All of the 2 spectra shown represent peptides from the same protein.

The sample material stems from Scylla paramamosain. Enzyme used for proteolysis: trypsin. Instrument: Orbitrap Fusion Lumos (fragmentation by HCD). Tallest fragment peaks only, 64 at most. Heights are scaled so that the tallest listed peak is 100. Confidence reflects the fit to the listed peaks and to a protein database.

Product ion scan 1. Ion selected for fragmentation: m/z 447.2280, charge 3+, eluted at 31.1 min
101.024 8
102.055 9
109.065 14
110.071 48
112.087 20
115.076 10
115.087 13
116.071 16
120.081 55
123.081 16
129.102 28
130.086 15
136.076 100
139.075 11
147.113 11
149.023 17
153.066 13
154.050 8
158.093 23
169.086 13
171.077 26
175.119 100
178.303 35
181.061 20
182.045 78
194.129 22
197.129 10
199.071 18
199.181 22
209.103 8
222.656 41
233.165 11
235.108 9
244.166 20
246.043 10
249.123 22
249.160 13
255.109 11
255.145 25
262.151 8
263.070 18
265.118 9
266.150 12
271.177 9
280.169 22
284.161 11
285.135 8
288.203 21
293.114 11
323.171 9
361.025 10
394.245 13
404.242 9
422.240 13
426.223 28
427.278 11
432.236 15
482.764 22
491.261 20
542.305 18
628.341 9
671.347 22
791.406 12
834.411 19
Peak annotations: 175.119 [y1]; 288.203 [y2]; 222.656 [y3²⁺]; 280.169 [y4²⁺]; 426.223 [y6²⁺]; 482.764 [y7²⁺]; 263.070 [b2]; 158.093 [y1-NH3]; 271.177 [y2-NH3]; 427.278 [y3-NH3]; 542.305 [y4-NH3]; 671.347 [y5-NH3]; 834.411 [y6-NH3]; 199.071 [b2-CH4SO]; 102.055 [immonium E]; 112.087 [immonium R-NH3]; 136.076 [immonium Y]
First choice: DM[Oxidation]LLYEDRIR [almost certain]

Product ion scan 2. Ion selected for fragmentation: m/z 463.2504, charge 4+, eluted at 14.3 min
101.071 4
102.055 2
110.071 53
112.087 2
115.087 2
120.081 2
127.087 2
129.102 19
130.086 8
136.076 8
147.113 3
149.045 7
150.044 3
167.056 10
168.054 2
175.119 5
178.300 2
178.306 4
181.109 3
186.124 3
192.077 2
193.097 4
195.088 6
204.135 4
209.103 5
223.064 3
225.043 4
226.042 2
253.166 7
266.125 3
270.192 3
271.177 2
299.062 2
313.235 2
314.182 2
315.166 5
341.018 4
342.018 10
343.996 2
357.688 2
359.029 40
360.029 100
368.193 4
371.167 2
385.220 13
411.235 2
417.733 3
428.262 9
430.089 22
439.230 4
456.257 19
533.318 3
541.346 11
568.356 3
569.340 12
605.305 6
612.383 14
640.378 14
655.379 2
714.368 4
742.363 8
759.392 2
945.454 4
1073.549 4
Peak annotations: 147.113 [y1]; 204.135 [y2]; 1073.549 [y9]; 270.192 [b2]; 385.220 [b3]; 456.257 [b4]; 569.340 [b5]; 640.378 [b6]; 417.733 [b8²⁺]; 129.102 [y1-H2O]; 130.086 [y1-NH3]; 186.124 [y2-H2O]; 314.182 [y3-H2O]; 315.166 [y3-NH3]; 253.166 [b2-NH3]; 127.087 [b2-NH3²⁺]; 368.193 [b3-NH3]; 439.230 [b4-NH3]; 428.262 [a4]; 541.346 [a5]; 612.383 [a6]; 266.125 [internal AHG]; 101.071 [immonium Q]; 110.071 [immonium H]; 112.087 [immonium R-NH3]; 136.076 [immonium Y]
First choice: IRDAIAHGYIRDHQGK [almost certain]

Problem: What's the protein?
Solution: Tyrosinase copper-binding domain-containing protein (O3P69_015327, A0AAW0T520).

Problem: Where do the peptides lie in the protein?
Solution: DMLLYEDRIR (305-314), IRDAIAHGYIRDHQGK (313-328).

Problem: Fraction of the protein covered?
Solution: 24/668 residues (4%).